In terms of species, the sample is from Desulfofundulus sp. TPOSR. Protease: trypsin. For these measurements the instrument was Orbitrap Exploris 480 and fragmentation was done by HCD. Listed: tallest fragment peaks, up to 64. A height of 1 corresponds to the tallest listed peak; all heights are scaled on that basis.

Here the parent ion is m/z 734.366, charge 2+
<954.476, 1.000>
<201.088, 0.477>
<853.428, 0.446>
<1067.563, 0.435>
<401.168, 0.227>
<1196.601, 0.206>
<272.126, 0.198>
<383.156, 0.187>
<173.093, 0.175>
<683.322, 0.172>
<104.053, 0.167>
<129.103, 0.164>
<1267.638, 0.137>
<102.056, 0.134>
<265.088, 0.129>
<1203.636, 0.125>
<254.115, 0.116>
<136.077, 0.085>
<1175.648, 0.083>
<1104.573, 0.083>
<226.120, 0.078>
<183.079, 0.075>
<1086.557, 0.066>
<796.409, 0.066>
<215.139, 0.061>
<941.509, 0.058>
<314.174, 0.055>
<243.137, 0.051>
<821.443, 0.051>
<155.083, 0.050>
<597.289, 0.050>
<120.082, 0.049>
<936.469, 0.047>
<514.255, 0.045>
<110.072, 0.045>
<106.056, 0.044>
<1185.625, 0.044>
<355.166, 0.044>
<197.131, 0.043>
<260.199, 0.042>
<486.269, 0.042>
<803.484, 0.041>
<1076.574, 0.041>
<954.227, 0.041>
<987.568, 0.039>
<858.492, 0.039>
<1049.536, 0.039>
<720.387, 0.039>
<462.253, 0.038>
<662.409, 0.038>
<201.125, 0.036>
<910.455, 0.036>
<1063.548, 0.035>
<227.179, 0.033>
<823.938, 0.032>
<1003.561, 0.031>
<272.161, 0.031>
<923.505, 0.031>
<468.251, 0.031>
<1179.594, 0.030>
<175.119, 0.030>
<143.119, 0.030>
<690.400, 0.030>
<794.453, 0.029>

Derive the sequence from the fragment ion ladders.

Precursor m/z = 734.366, charge = 2+, neutral mass = 1466.717 Da.

We read the y series from the C-terminus, starting from water plus a proton (19.018):
y2 265.088: +246.070 = a gap, perhaps D + M
y? 683.322: +418.234 = unidentified residues
y? 796.409: +113.087 = L/I
y? 853.428: +57.019 = G
y? 954.476: +101.048 = T
y? 1067.563: +113.087 = L/I
y? 1196.601: +129.038 = E
y? 1267.638: +71.037 = A
From the final y ion to the full peptide (MH+): 200.09 = a gap, perhaps A + E

b series, N-terminal end first, starting from the mass of a proton (1.007):
b2 201.088: +200.081 = a gap, perhaps A + E, or C + P
b3 272.126: +71.038 = A
b4 401.168: +129.042 = E
b5 514.255: +113.087 = L/I
b? 941.509: +427.254 = unidentified residues
b? 1104.573: +163.064 = Y
b? 1203.636: +99.063 = V
MH+ - H2O - last b ion: 246.08 = a gap, perhaps D + M

Between the cleavages of b 941.509 and y 683.322, by the precursor mass: 156.10 = R

Partial sequence: <200.081>AELTGLRYV<246.070>. Each L may be isoleucine.

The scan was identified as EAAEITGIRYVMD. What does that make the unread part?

200.081 Da is EA, whose residues add up to 200.080.
246.070 Da is MD, whose residues add up to 246.067.
Peptide mass: 1466.708 Da (calculated).

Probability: 0.99
Marked peaks: 265.088 (y2 +MD), 683.322 (y5 +RYV), 796.409 (y6 +I), 853.428 (y7 +G), 954.476 (y8 +T), 1067.563 (y9 +I), 1196.601 (y10 +E), 1267.638 (y11 +A), 201.088 (b2 +EA), 272.126 (b3 +A), 401.168 (b4 +E), 514.255 (b5 +I), 941.509 (b9), 1104.573 (b10 +Y), 1203.636 (b11 +V), 936.469 (y8-H2O), 1049.536 (y9-H2O), 1179.594 (y10-NH3), 183.079 (b2-H2O), 254.115 (b3-H2O), 383.156 (b4-H2O), 597.289 (b6-H2O), 923.505 (b9-H2O), 462.253 (b9-H2O++), 1086.557 (b10-H2O), 1185.625 (b11-H2O), 102.056 (a1), 173.093 (a2), 1076.574 (a10), 1175.648 (a11), 197.131 (internal IT-H2O), 215.139 (internal IT), 243.137 (internal EI), 272.161 (internal ITG), 314.174 (internal AEI), 104.053 (immonium M), 136.077 (immonium Y)